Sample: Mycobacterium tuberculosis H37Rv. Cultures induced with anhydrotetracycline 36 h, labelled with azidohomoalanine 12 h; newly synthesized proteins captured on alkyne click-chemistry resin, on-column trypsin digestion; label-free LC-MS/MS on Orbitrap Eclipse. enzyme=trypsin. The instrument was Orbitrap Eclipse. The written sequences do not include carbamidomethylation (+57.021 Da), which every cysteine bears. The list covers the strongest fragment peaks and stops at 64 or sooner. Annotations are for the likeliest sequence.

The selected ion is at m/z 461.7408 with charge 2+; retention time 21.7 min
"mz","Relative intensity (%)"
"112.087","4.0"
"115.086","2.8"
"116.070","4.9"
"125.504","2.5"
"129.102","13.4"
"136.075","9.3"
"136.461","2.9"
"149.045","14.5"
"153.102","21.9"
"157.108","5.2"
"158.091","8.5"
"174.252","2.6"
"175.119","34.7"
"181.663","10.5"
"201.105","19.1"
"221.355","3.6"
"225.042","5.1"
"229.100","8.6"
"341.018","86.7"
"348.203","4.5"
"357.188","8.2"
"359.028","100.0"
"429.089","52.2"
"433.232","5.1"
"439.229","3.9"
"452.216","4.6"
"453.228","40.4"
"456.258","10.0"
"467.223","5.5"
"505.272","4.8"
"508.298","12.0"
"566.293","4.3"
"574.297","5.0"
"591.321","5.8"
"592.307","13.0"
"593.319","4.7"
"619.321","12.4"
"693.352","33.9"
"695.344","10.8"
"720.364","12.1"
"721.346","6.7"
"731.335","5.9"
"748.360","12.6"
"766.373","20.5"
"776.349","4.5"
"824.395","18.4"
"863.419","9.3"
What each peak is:
Imm-R-NH3 112.087
Imm-Y 136.075
y1-H2O 157.108
y1-NH3 158.091
y1 175.119
b3 357.188
b4-NH3 439.229
p-NH3(2+) 453.228
b4 456.258
y3 467.223
y4 566.293
a5 591.321
b5 619.321
y5 695.344
a6 720.364
b6-NH3 731.335
b6 748.360
y6 766.373
Hits:
1. RAEVYER [99%]
Mods: none
Intensity explained: 31%
Bond coverage: 6 of 6
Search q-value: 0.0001
Protein's organism: Mycobacterium tuberculosis
Residues the ladder does not order: none